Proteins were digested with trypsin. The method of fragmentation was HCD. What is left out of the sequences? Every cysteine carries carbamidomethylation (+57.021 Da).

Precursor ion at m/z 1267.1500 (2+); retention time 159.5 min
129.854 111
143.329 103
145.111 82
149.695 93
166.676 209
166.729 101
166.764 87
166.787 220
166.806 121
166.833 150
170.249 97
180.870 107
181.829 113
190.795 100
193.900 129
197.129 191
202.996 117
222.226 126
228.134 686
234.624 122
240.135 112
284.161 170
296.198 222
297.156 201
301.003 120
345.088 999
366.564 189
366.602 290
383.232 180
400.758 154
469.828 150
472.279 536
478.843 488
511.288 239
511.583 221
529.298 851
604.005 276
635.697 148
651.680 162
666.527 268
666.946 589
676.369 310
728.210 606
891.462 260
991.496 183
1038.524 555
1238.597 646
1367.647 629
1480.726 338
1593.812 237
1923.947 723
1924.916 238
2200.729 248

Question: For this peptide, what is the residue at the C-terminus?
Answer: K (lysine).

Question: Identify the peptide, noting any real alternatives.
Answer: NLSPVVSNELLEQ[+0.9840]AFSQFGPVEK
Chance of being right: 99%

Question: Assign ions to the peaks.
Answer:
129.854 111 ?
143.329 103 ?
145.111 82 ?
149.695 93 ?
166.676 209 ?
166.729 101 ?
166.764 87 ?
166.787 220 ?
166.806 121 ?
166.833 150 ?
170.249 97 ?
180.870 107 ?
181.829 113 ?
190.795 100 ?
193.900 129 ?
197.129 191 int. PV
202.996 117 ?
222.226 126 ?
228.134 686 b2
234.624 122 ?
240.135 112 ?
284.161 170 int. SPV
296.198 222 int. PVV
297.156 201 b3-H2O
301.003 120 ?
345.088 999 ?
366.564 189 ?
366.602 290 ?
383.232 180 int. SPVV
400.758 154 ?
469.828 150 ?
472.279 536 y4
478.843 488 ?
511.288 239 b5
511.583 221 ?
529.298 851 y5
604.005 276 ?
635.697 148 ?
651.680 162 ?
666.527 268 ?
666.946 589 ?
676.369 310 y6
728.210 606 ?
891.462 260 y8
991.496 183 ?
1038.524 555 y9
1238.597 646 y11
1367.647 629 y12
1480.726 338 y13
1593.812 237 y14
1923.947 723 y17
1924.916 238 ?
2200.729 248 ?

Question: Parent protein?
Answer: Paraspeckle component 1 (PSPC1, Q8WXF1), residues 162 to 184.

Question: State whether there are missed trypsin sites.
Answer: Missed sites: 0.

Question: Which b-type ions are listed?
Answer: b2 and b5.

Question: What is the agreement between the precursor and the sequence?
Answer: Theoretical m/z 1267.1447; mass error +4.2 ppm.